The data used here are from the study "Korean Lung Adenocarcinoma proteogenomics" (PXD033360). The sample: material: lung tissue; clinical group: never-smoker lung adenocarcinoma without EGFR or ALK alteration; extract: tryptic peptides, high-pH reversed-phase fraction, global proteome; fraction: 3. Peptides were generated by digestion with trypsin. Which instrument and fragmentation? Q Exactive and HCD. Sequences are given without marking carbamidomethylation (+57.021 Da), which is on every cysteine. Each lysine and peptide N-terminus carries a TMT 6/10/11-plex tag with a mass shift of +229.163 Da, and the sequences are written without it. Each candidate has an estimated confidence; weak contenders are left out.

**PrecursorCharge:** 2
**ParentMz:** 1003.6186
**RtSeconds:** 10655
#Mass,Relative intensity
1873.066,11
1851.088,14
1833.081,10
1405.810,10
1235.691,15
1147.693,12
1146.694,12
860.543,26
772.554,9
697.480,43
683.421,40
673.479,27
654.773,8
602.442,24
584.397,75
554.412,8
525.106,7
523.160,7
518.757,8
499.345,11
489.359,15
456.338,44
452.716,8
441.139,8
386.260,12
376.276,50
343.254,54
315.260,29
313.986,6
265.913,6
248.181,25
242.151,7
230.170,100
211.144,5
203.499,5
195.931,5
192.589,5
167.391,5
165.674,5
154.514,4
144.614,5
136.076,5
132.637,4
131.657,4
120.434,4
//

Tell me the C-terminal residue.
The residue is lysine (K).

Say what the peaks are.
136.076 is imm. Y; 230.170 is whole tag; 242.151 is internal LQ; 315.260 is a1; 343.254 is b1; 376.276 is y1; 456.338 is b2; 489.359 is y2; 584.397 is b3; 602.442 is y3; 673.479 is y4; 697.480 is b4; 772.554 is y5; 860.543 is b5; 1146.694 is y9; 1147.693 is y9 13C; 1405.810 is y11-NH3

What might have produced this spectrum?
LLQLYSEASVALLK, probability 99%

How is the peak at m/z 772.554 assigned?
What appears at m/z 772.554 is y5, namely the last 5 residues (VALLK), charge 1+.

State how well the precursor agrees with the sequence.
The calculated m/z is 1003.6187, so the error is -0.1 ppm.

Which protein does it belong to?
N-acetylglucosamine-1-phosphotransferase subunits alpha/beta (GNPTAB, Q3T906), residues 257 to 270.